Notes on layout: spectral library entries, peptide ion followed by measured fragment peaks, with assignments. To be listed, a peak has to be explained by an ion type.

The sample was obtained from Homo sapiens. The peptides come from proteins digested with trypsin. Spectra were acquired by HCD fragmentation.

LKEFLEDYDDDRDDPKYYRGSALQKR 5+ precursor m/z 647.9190
621.340,100 (y10++)
489.612,77 (y12+++)
136.076,67 (immonium Y)
685.388,57 (y11++)
733.914,53 (y12++)
175.119,40 (y1)
120.081,28 (immonium F)
249.123,20 (int. EF-CO)
242.186,17 (b2)
502.188,16 (int. DDDR)
869.068,15 (y21+++)
826.053,15 (y20+++)
226.155,13 (int. PK)
371.229,13 (b3)
213.087,11 (int. DP)
539.811,10 (y9++)
787.715,10 (y19+++)
277.117,10 (int. EF)
725.404,9 (y12-NH3++)
387.161,8 (int. DDR)
102.055,8 (immonium E)
656.673,8 (y16+++)
612.827,8 (y10-NH3++)
676.872,8 (y11-NH3++)
759.448,8 (y7)
906.761,7 (y22+++)
How sure: 99%

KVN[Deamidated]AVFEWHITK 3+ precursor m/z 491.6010
129.102,100 (y1-H2O)
120.081,92 (immonium F)
159.092,36 (immonium W)
110.071,30 (immonium H)
147.113,24 (y1)
498.303,23 (y4)
248.160,22 (y2)
251.150,20 (int. HI)
453.188,19 (int. EWH)
960.494,19 (y7)
130.086,19 (y1-NH3)
286.140,18 (int. VN[Deamidated]A)
159.076,18 (int. N[Deamidated]A-CO)
684.382,18 (y5)
324.145,14 (int. WH)
813.427,14 (y6)
361.244,12 (y3)
223.155,11 (int. HI-CO)
414.234,11 (b4)
437.230,10 (int. WHI)
513.302,10 (b5)
600.257,9 (int. FEWH)
187.071,9 (int. N[Deamidated]A)
200.176,9 (a2)
485.310,9 (a5)
277.118,8 (int. FE)
211.144,7 (b2-NH3)
215.103,7 (int. VN[Deamidated])
143.118,7 (int. AV-CO)
343.198,7 (b3)
325.186,7 (b3-H2O)
435.176,5 (int. EWH-H2O)
660.372,5 (b6)
496.276,5 (b5-NH3)
397.208,5 (b4-NH3)
249.124,5 (int. FE-CO)
1245.628,4 (y10)
228.170,4 (b2)
352.198,4 (int. HIT)
171.113,4 (int. AV)
538.279,4 (int. WHIT)
385.209,4 (int. VN[Deamidated]AV)
566.271,4 (int. EWHI)
326.170,4 (b3-NH3)
386.240,4 (a4)
210.160,3 (b2-H2O)
How sure: 99%

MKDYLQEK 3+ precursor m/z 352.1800
387.186,100 (y3-NH3)
386.203,48 (y3-H2O)
129.102,44 (y1-H2O)
136.076,33 (immonium Y)
147.113,24 (y1)
258.144,23 (y2-H2O)
453.732,20 (y7-NH3++)
130.086,19 (y1-NH3)
404.213,19 (y3)
462.245,18 (y7++)
795.386,17 (y6)
240.098,15 (int. QE-H2O)
538.233,14 (b4)
276.155,12 (y2)
517.298,10 (y4)
251.102,10 (int. DY-CO)
375.169,9 (b3)
258.108,9 (int. QE)
680.361,8 (y5)
510.239,7 (a4)
407.193,5 (int. KDY)
244.129,5 (int. KD)
260.142,5 (b2)
778.361,4 (y6-NH3)
279.097,4 (int. DY)
651.317,3 (b5)
How sure: 99%

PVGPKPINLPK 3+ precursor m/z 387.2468
169.133,100 (a2)
129.102,86 (y1-H2O)
244.165,85 (y2)
681.429,67 (y6)
226.154,52 (a3)
147.112,30 (y1)
283.176,26 (int. GPK)
197.128,23 (b2)
325.187,19 (int. PIN)
471.292,18 (y4)
438.271,17 (int. PINL)
803.478,15 (b8)
254.149,15 (b3)
130.086,13 (y1-NH3)
584.376,11 (y5)
479.297,9 (b5)
357.249,8 (y3)
809.524,7 (y7)
482.302,5 (y9++)
351.202,5 (b4)
341.218,4 (y6++)
916.562,4 (b9)
How sure: 99%